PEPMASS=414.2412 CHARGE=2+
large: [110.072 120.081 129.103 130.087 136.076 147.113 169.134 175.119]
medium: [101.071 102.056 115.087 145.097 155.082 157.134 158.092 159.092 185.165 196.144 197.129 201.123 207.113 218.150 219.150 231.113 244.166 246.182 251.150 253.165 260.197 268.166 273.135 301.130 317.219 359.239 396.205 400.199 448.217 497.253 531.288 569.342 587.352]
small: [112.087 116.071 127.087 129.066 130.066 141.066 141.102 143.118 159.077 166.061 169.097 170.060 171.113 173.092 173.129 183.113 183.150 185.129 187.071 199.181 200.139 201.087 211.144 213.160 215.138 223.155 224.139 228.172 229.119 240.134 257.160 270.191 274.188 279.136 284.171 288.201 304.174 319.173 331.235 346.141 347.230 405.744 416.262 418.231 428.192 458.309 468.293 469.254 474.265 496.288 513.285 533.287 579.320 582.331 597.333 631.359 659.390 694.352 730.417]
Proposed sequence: PVYHLAK
ID confidence: secure, 99%
Alternatives: none in contention
Mass error: -2.7 ppm | Intensity explained: 35% | Cleavages seen: 6 of 6 | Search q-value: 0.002
Peaks accounted for:
m/z 110.07: immonium H
m/z 129.10: y1-H2O
m/z 130.09: y1-NH3
m/z 136.08: immonium Y
m/z 147.11: y1
m/z 169.13: a2
m/z 197.13: b2
m/z 200.14: y2-H2O
m/z 201.12: y2-NH3
m/z 218.15: y2
m/z 331.24: y3
m/z 400.20: int. VYH
m/z 468.29: y4
m/z 469.25: a4
m/z 497.25: b4
m/z 513.29: int. VYHL
m/z 631.36: y5
m/z 730.42: y6

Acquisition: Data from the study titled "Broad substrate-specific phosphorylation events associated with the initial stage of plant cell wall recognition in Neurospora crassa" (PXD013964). The sample was taken from Neurospora crassa. The sample: strain: FGSC 2489; genotype: wild type; medium: Vogel's salts, pre-grown on 2% sucrose; treatment: D-galacturonic acid + L-rhamnose; dose: 1 mM each; time: 2 minute. Digestion of the proteins employed trypsin. Instrument: Q Exactive.